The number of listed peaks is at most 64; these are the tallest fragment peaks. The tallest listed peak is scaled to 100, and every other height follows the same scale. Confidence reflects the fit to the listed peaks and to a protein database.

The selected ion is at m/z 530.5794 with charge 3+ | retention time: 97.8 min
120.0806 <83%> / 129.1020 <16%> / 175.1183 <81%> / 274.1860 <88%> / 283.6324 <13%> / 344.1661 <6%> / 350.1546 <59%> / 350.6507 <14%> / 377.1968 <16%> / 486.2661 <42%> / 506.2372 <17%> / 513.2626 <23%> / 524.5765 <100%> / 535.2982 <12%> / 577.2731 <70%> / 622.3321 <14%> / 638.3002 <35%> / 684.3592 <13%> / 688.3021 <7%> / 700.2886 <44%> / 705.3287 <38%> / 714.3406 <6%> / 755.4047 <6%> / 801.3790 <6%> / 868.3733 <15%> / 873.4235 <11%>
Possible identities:
* QWMRDPAQAEAMR - 99%
Chemical formula: C66H104N22O20S2
Calculated monoisotopic mass: 1588.7239 Da
Matched intensity: 61%
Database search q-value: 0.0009
Protein: Glycerol-3-phosphate dehydrogenase [NAD(P)+] (gpsA, Q88FC9)
Residues: 32-44
Organism: Pseudomonas putida
Order taken from the database: Q1-W2, M3-D5, P6-A7, A11-M12
Ions assigned:
mz,ion
175.1183,y1
344.1661,y6-H2O++
350.1546,b5-H2O++
350.6507,b5-NH3++
377.1968,y3
506.2372,y4
524.5765,p-H2O+++
577.2731,y5
638.3002,y11++
688.3021,y6-NH3
700.2886,b5-NH3
705.3287,y6
868.3733,b7-NH3
873.4235,y8

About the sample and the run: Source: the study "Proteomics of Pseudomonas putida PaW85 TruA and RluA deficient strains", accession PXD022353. Sample source (organism): Pseudomonas putida KT2440. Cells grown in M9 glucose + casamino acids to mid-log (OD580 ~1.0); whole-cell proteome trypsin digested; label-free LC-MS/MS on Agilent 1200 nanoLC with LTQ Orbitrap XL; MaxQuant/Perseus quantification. Protein cleavage by trypsin. The experiment used LTQ Orbitrap XL as its mass spectrometer.